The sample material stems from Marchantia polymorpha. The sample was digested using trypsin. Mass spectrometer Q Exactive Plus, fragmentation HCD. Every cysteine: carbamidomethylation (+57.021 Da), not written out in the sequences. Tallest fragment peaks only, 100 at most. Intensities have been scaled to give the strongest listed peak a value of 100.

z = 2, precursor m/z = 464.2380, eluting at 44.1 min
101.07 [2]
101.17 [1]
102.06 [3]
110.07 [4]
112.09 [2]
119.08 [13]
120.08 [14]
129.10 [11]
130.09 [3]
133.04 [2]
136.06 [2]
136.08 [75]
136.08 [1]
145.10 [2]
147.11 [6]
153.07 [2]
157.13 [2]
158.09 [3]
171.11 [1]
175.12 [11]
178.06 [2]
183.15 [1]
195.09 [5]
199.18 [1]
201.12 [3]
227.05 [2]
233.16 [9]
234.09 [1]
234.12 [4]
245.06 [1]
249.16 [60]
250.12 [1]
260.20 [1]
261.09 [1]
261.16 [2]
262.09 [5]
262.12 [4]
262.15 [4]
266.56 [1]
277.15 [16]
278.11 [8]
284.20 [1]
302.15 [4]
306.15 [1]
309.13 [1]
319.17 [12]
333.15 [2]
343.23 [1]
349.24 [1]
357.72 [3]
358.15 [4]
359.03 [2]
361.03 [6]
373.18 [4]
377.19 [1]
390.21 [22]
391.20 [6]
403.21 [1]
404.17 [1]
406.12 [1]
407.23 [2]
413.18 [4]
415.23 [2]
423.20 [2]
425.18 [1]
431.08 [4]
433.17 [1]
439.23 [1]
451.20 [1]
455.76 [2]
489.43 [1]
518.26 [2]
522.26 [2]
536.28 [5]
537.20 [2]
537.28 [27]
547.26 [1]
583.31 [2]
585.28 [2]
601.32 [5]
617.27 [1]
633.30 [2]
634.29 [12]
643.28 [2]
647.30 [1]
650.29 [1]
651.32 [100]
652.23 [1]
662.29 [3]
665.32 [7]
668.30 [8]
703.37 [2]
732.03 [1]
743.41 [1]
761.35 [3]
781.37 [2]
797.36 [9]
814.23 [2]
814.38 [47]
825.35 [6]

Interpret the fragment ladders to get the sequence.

At charge 2+, a precursor m/z of 464.2380 gives a neutral mass of 926.461 Da.

y series, reading in from the C-terminus, initial value water plus a proton (19.018):
y1 175.12: +156.10 = R
y2 262.15: +87.03 = S
y3 319.17: +57.02 = G
y4 390.21: +71.04 = A
y5 537.28: +147.07 = F
y6 651.32: +114.04 = N
y7 814.38: +163.06 = Y
Difference between MH+ and the last y ion: 113.09 = L/I

b ladder (N-terminus first), start = proton (1.007):
b2 277.15: +276.14 = a gap (could be L/I + Y, in either order)
b3 391.20: +114.05 = N

Peptide matched to the spectrum: IYNFAGSR, computed mass 926.461 Da. Caveat: nothing in these steps tells L from I.

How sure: near certain, 99%
Explained peaks: 112.09 = Imm-R-NH3 | 120.08 = Imm-F | 136.08 = Imm-Y | 158.09 = y1-NH3+ | 175.12 = y1+ | 234.12 = internal NF-CO | 249.16 = a2+ | 250.12 = internal YN-CO | 262.12 = internal NF | 262.15 = y2+ | 277.15 = b2+ | 278.11 = internal YN | 302.15 = y3-NH3+ | 319.17 = y3+ | 333.15 = internal NFA | 373.18 = b3-H2O+ | 390.21 = y4+ | 391.20 = b3+ | 425.18 = internal YNF | 537.28 = y5+ | 634.29 = y6-NH3+ | 651.32 = y6+ | 797.36 = y7-NH3+ | 814.38 = y7+